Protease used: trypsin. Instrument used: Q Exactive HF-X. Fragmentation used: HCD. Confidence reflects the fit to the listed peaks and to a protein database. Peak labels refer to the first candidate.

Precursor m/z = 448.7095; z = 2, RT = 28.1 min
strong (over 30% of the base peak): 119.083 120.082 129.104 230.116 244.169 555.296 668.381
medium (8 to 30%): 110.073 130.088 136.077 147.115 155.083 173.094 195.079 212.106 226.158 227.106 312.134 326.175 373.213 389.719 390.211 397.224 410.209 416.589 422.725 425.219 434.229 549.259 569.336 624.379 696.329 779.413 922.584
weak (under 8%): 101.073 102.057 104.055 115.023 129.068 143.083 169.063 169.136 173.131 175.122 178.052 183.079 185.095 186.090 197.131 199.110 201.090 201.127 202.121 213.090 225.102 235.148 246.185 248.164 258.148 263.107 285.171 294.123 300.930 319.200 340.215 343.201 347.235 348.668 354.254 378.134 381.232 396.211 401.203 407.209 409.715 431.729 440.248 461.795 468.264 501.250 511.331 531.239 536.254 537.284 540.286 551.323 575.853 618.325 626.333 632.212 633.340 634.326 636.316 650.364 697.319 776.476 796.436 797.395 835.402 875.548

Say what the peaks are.
y1 +K = 147.115, y2 +T = 248.164, y3 +A = 319.200, y4 +D = 434.229, y5 +D = 549.259, y6 +F = 696.329, y6(2+) = 348.668, b2 +EA = 201.090, y1-H2O = 129.104, y1-NH3 = 130.088, b2-H2O = 183.079, a1 = 102.057, a2 = 173.094, imm(F) = 120.082

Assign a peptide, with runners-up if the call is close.
EAFDDATK
Chance of being right: 99%

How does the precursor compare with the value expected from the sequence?
The calculated m/z comes out at 448.7034, for an error of +13.5 ppm.